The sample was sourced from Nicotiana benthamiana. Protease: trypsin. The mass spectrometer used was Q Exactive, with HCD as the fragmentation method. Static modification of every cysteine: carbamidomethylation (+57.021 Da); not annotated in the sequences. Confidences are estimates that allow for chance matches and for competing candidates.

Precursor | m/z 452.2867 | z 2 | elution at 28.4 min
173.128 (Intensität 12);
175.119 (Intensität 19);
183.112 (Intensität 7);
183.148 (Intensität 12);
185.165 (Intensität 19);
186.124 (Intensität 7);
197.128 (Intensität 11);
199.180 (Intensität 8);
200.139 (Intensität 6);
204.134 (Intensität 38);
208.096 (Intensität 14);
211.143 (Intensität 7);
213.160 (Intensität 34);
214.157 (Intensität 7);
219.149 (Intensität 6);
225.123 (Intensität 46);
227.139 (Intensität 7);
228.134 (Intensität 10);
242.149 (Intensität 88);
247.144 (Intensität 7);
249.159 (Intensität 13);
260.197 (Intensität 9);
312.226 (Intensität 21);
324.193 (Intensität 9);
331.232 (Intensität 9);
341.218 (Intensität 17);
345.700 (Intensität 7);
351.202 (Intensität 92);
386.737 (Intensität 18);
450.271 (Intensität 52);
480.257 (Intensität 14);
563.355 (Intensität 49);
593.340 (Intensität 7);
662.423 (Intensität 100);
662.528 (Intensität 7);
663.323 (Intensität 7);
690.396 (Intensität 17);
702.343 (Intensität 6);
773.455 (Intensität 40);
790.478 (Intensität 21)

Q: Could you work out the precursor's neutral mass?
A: Evaluating 2 × (m/z − 1.00728) gives 902.559 Da.

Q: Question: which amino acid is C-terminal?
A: Lysine, K.

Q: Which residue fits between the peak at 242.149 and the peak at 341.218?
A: Measured gap 99.069 versus residue mass 99.068: a match to valine (V).

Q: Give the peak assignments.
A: 204.134: y2 +GK, 351.202: y3 +F, 450.271: y4 +V, 563.355: y5 +I, 662.423: y6 +V, 790.478: y7 +Q, 242.149: b2 +LQ, 341.218: b3 +V, 186.124: y2-H2O, 773.455: y7-NH3, 225.123: b2-NH3, 324.193: b3-NH3, 214.157: a2, 185.165: internal VI-CO, 200.139: internal QV-CO, 213.160: internal VI, 219.149: internal VF-CO, 228.134: internal QV, 247.144: internal VF, 312.226: internal VIV

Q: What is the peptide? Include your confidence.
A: LQVIVFGK
Match probability: 0.99
Runners-up: none in contention

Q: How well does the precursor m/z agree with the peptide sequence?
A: A theoretical m/z of 452.2867 puts the error at -0.1 ppm.

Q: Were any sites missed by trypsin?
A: None.